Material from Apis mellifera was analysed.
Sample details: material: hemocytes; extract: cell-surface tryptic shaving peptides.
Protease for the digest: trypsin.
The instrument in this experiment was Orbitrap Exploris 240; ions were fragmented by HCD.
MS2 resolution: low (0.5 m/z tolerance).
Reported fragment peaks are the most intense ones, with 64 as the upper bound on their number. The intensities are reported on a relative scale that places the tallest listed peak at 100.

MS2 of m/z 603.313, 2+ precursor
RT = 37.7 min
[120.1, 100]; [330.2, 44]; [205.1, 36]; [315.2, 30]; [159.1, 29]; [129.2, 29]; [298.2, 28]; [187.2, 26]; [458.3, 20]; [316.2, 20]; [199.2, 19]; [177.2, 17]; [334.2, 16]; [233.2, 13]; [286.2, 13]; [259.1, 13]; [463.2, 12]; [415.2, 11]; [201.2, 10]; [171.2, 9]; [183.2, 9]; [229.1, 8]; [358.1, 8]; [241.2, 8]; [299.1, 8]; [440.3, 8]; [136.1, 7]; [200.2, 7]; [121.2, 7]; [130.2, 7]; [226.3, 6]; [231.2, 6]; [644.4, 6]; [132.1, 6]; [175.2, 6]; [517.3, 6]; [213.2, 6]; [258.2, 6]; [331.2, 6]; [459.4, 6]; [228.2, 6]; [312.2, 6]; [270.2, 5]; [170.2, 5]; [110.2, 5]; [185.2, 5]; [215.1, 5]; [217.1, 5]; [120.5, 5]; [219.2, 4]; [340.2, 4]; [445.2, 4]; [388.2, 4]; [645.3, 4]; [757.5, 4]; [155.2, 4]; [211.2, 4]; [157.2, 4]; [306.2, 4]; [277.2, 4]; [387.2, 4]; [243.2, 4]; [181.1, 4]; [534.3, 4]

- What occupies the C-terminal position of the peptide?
  Leucine or isoleucine (L/I).

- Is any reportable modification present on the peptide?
  None to report.

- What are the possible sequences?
  #1 FGEEVWKPTL - very strong

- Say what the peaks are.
  132.1 is y(1); 159.1 is imm(W); 177.2 is a(2); 187.2 is b(2)-H2O; 205.1 is b(2); 233.2 is y(2); 306.2 is a(3); 312.2 is y(3)-H2O; 330.2 is y(3); 334.2 is b(3); 440.3 is y(4)-H2O; 445.2 is b(4)-H2O; 458.3 is y(4); 459.4 is y(4) isotope; 463.2 is b(4); 534.3 is a(5); 644.4 is y(5)